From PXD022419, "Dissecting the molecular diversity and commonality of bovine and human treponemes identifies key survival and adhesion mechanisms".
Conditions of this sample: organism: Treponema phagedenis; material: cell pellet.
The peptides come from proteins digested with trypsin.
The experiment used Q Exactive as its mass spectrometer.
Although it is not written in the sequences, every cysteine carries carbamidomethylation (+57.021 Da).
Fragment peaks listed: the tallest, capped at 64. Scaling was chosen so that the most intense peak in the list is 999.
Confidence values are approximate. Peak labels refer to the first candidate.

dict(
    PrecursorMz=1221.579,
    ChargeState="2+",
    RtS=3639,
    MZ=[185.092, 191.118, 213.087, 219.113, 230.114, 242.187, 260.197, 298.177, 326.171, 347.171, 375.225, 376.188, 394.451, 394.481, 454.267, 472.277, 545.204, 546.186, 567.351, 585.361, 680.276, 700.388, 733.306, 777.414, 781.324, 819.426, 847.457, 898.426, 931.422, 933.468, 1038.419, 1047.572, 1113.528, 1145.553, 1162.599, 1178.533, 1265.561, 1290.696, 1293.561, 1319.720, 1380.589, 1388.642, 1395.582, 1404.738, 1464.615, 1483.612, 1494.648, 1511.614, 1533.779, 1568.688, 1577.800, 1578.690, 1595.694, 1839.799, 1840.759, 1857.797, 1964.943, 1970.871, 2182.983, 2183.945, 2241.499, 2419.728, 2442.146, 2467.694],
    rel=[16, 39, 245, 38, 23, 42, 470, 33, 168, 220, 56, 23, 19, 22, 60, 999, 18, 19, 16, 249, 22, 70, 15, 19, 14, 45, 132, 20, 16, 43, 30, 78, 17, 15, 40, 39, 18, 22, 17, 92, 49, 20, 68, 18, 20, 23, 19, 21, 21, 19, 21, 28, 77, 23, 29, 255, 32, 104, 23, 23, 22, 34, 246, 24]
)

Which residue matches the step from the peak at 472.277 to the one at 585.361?
The observed gap, 113.084, agrees with the residue mass of leucine or isoleucine (L/I), 113.084.

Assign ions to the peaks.
  185.09 int PD-CO
  191.12 a2
  213.09 int PD
  219.11 b2
  230.11 int TQ
  242.19 y2-H2O
  260.20 y2
  326.17 int DIP
  347.17 b3
  375.23 y3
  376.19 int IFD
  454.27 y4-H2O
  472.28 y4
  567.35 y5-H2O
  585.36 y5
  680.28 b6
  700.39 y6
  733.31 b13-NH3++
  781.32 b7
  847.46 y7
  1038.42 b9
  1047.57 y9
  1162.60 y10
  1290.70 y11
  1395.58 b12
  1404.74 y12
  1464.62 b13-H2O
  1533.78 y13
  1595.69 b14
  1839.80 b16-H2O
  1840.76 b16-NH3
  1857.80 b16
  1964.94 y17
  1970.87 b17
  2442.15 parent

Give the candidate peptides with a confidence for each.
FAQMSDTQENKDSIFDIPDIK
Confidence: very strong

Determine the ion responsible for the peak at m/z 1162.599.
The m/z 1162.599 peak is y10, meaning the last 10 residues (DSIFDIPDIK), charge 1+.

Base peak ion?
m/z 472.277 is y4: the last 4 residues (PDIK), charge 1+.

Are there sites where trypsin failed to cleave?
missed=1; after K11.

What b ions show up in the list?
b2, b3, b6, b7, b9, b12, b14, b16 and b17.